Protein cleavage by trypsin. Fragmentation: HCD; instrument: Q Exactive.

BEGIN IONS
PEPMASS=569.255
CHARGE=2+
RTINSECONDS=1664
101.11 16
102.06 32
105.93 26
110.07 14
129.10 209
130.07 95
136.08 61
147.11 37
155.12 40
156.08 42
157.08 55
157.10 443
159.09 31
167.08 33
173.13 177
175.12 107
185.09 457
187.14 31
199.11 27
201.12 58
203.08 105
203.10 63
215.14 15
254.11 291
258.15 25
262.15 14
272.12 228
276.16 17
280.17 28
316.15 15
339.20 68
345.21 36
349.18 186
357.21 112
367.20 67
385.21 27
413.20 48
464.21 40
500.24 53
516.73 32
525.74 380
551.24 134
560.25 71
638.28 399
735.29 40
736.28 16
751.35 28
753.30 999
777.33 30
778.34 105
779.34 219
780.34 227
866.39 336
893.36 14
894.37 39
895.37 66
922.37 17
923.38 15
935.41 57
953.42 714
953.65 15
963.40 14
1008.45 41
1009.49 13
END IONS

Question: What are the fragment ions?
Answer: 157.10: a2+; 167.08: b2-H2O+; 173.13: internal-SI-CO; 175.12: y1+; 185.09: b2+; 201.12: internal-SI; 254.11: b3-H2O+; 262.15: y2+; 272.12: b3+; 316.15: internal-SID; 349.18: y3+; 357.21: a4+; 367.20: b4-H2O+; 385.21: b4+; 413.20: internal-PSID; 464.21: y4+; 500.24: b5+; 516.73: y10-H2O++; 525.74: y10++; 551.24: y5+; 560.25: parent-H2O++; 638.28: y6+; 735.29: y7-H2O+; 736.28: y7-NH3+; 753.30: y7+; 866.39: y8+; 935.41: y9-H2O+; 953.42: y9+; 963.40: b10+

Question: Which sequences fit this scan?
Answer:
1) SPSIDSSDSSR | near certain, 99%

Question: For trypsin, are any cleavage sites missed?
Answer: Zero missed sites.

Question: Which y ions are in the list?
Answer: y1, y2, y3, y4, y5, y6, y7, y8, y9 and y10.

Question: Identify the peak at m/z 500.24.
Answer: Ion b5+ is the peak at m/z 500.24: the first 5 residues (SPSID), charge 1+.

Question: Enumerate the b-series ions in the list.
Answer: b2, b3, b4, b5 and b10.